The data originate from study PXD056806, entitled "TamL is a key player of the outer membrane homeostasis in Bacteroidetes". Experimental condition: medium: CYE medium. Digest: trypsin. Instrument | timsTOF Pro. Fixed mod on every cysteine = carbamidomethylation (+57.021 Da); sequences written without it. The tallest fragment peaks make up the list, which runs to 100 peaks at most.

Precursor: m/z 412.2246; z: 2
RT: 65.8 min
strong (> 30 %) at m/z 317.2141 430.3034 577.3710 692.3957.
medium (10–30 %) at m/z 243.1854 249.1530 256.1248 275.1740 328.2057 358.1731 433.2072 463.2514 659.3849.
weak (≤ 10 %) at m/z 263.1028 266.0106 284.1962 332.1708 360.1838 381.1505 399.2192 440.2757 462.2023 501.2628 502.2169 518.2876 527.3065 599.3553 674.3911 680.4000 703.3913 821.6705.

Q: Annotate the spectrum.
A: 317.2141 -> y3 +GLK; 430.3034 -> y4 +L; 577.3710 -> y5 +F; 692.3957 -> y6 +D; 674.3911 -> y6-H2O; 263.1028 -> int. DF; 284.1962 -> int. LGL; 433.2072 -> int. DFLG

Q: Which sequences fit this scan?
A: MDFLGLK
Confidence: 99%

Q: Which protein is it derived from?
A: DNA polymerase III subunit alpha (BKM63_07510, A0A1J7CME5), residues 860 to 866; it is shared, with other genes numbering 1.

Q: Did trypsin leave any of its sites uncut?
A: There are none.